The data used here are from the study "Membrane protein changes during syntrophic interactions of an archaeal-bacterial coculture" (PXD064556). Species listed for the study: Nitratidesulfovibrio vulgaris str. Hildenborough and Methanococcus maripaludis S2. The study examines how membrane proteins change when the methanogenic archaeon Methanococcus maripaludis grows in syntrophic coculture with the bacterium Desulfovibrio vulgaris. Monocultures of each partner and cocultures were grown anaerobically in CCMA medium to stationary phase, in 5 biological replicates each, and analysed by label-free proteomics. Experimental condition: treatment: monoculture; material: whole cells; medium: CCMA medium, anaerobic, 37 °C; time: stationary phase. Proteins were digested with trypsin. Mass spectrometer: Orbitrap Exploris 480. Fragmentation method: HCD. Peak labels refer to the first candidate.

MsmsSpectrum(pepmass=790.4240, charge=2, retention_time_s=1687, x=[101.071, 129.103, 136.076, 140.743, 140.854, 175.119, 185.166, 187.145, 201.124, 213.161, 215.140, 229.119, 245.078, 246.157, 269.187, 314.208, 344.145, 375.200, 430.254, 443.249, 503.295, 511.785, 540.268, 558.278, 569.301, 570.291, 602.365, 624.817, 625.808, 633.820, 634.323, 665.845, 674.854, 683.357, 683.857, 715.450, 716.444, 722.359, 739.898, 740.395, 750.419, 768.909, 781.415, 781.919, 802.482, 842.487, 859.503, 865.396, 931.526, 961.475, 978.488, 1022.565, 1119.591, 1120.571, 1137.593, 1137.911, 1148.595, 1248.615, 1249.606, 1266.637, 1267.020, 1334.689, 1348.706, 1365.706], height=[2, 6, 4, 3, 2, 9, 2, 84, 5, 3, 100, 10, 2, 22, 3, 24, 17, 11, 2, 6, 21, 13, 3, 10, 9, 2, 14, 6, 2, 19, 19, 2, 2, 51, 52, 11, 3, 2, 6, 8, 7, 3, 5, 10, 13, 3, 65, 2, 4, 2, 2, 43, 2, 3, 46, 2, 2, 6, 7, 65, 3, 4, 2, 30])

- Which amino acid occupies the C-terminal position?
  That is arginine (R).

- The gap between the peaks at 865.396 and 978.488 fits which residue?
  The step is 113.092; leucine or isoleucine (L/I) has residue mass 113.084 and matches it.

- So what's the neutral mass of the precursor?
  1578.833 Da = 2 × (m/z − 1.00728).

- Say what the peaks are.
  y1: 175.119
y2: 246.157
y3: 375.200
y4: 503.295
y5: 602.365
y6: 715.450
y7: 802.482
y8: 859.503
y8++: 430.254
y9: 1022.565
y9++: 511.785
y10: 1137.593
y10++: 569.301
y11: 1266.637
y11++: 633.820
y12: 1365.706
y12++: 683.357
y13++: 739.898
b2: 215.140
b3: 314.208
b4: 443.249
b5: 558.278
b8: 865.396
b9: 978.488
b12: 1334.689
y10-H2O: 1119.591
y10-NH3: 1120.571
y11-H2O: 1248.615
y11-NH3: 1249.606
y11-H2O++: 624.817
b5-H2O: 540.268
a2: 187.145
parent-H2O++: 781.415
int(LV-CO): 185.166
int(SL): 201.124
int(LV): 213.161
int(VE): 229.119
int(ED): 245.078
int(VED): 344.145
Y immonium: 136.076
y11++ 13C: 634.323
y12++ 13C: 683.857
y13++ 13C: 740.395

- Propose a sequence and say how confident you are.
  * TLVEDYGSLVKEAR (prob. 99%)

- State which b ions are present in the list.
  b2, b3, b4, b5, b8, b9 and b12.

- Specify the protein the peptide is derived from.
  Conserved hypothetical archaeal protein (MMP1646, Q6LWR1, Methanococcus maripaludis), residues 69 to 82.